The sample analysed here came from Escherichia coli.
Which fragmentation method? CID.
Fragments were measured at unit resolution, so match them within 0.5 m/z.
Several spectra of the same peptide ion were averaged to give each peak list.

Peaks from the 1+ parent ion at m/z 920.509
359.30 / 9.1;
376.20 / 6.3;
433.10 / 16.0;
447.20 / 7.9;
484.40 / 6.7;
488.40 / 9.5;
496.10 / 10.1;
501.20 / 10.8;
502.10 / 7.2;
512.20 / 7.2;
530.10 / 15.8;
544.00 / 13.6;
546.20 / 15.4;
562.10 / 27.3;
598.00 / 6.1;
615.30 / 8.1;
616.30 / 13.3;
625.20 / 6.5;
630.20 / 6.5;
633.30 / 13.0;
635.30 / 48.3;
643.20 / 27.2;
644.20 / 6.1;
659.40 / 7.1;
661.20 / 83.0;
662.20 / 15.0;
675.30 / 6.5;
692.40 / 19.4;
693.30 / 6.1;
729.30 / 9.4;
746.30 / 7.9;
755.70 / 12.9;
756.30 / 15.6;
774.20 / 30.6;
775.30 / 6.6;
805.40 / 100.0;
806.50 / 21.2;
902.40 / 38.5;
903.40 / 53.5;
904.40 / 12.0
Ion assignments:
359.30	y(3)
488.40	y(4)
635.30	y(5)
692.40	y(6)
805.40	y(7)
433.10	b(4)
562.10	b(5)
661.20	b(6)
774.20	b(7)
544.00	b(5)-H2O
643.20	b(6)-H2O
756.30	b(7)-H2O
633.30	a(6)
902.40	precursor-H2O
903.40	precursor-NH3
644.20	b(6)-H2O iso1
662.20	b(6) iso1
693.30	y(6) iso1
775.30	b(7) iso1
806.50	y(7) iso1
Interpretation: DLGFEVIK [99%]
Formula: C43H69N9O13; Share of listed intensity explained: 75%; Bonds covered: 7 of 7; Protein: L-arabinose-binding periplasmic protein (araF, P02924); Protein positions: 53-60; Species: Escherichia coli; Order taken from the database: none